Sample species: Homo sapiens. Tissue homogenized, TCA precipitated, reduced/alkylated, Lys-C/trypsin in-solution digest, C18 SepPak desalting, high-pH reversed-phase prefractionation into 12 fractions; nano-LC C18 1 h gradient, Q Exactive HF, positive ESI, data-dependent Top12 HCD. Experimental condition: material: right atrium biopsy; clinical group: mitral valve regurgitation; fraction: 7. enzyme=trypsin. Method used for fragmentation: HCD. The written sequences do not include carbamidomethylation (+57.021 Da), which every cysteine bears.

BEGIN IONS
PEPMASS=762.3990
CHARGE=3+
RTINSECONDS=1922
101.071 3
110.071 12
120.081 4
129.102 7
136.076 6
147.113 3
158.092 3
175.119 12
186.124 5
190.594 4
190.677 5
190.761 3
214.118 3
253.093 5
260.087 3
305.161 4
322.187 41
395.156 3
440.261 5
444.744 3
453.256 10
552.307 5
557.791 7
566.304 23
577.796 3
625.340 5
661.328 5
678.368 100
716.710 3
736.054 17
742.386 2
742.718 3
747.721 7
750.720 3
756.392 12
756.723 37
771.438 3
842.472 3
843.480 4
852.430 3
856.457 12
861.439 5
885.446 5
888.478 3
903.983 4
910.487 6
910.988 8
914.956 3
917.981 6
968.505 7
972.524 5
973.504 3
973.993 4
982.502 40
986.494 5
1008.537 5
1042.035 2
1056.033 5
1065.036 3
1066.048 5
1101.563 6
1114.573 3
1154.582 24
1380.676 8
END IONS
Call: HDGRLVARPEPATGYTLEFR
Match probability: 99%
Chemical formula: C101H157N31O30
Calculated monoisotopic mass: 2284.1713 Da
Precursor error: +1.7 ppm
Bonds covered: 12 of 19
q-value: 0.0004
Protein: Fascin (FSCN1, Q16658)
Location: 198-217
Protein's organism: Homo sapiens
Stretches of unproven order: G3-R4, L5-V6, A7-R8, P9-E10, P11-A12, G14-T16
Peak labels:
mz,ion
110.071,imm. H
120.081,imm. F
136.076,imm. Y
158.092,y1-NH3
175.119,y1
253.093,b2
305.161,y2-NH3
322.187,y2
444.744,b8-NH3(2+)
453.256,b8(2+)
557.791,b10-NH3(2+)
566.304,b10(2+)
577.796,y10(2+)
678.368,b6
716.710,y19(3+)
756.392,prec-H2O(3+)
756.723,prec-NH3(3+)
852.430,b16-H2O(2+)
861.439,b16(2+)
885.446,y7
888.478,b8-NH3
910.487,y16(2+)
910.988,y16(2+) isotope
917.981,b17(2+)
973.504,b18-H2O(2+)
973.993,b18-NH3(2+)
982.502,b18(2+)
986.494,y8
1008.537,y18-NH3(2+)
1056.033,b19(2+)
1066.048,y19-NH3(2+)
1114.573,b10-NH3
1154.582,y10
1380.676,y12